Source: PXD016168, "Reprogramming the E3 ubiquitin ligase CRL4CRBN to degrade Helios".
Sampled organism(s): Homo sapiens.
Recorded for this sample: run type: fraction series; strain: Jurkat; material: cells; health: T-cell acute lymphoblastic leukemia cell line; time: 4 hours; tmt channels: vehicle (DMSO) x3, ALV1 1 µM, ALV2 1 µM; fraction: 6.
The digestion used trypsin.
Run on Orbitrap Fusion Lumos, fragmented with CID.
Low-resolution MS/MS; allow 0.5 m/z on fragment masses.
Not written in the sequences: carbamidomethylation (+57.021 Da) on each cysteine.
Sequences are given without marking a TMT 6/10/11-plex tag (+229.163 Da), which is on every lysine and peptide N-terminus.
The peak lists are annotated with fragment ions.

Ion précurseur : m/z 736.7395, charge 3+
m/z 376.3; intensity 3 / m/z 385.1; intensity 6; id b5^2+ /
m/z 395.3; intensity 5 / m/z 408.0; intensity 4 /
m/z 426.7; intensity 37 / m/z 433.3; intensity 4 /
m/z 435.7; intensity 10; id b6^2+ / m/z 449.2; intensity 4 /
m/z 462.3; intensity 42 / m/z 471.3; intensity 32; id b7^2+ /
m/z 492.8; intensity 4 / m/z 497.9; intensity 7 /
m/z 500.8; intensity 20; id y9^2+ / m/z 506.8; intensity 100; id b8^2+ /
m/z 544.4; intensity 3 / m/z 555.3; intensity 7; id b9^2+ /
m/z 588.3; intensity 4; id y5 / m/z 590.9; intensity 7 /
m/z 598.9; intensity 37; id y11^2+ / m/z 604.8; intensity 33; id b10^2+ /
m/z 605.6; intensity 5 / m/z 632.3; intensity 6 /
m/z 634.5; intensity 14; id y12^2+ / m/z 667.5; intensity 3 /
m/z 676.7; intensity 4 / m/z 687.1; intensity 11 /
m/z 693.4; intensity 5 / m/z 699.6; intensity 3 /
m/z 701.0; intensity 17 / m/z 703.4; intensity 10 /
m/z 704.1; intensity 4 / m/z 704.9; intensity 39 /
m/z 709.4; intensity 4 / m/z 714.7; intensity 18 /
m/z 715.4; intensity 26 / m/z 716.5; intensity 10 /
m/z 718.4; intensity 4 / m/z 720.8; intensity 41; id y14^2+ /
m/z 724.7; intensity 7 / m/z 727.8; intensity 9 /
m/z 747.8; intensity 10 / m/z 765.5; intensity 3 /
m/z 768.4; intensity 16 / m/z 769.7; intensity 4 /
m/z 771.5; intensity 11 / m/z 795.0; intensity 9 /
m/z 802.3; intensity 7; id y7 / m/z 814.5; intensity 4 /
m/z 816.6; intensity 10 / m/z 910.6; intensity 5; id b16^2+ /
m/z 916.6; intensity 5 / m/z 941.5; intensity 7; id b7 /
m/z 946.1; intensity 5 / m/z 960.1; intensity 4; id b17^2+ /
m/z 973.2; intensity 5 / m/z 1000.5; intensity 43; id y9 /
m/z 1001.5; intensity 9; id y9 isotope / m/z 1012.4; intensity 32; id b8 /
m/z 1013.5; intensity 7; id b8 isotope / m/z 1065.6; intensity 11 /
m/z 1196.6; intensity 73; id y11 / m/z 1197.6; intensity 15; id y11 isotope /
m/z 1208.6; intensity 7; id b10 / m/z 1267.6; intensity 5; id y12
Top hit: MHSLATAAPVPTTLAQVDR
Certainty: firm, 99%
Molecular formula: C93[13C]4H163N26[15N]O29S | Precursor mass error: +1.4 ppm | Intensity explained: 56% | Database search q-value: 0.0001 | Protein match: CCR4-NOT transcription complex subunit 9 (CNOT9, Q92600) | Residues the ladder does not order: M1-A5, P11-T12, T13-L14, A15-Q16, D18-R19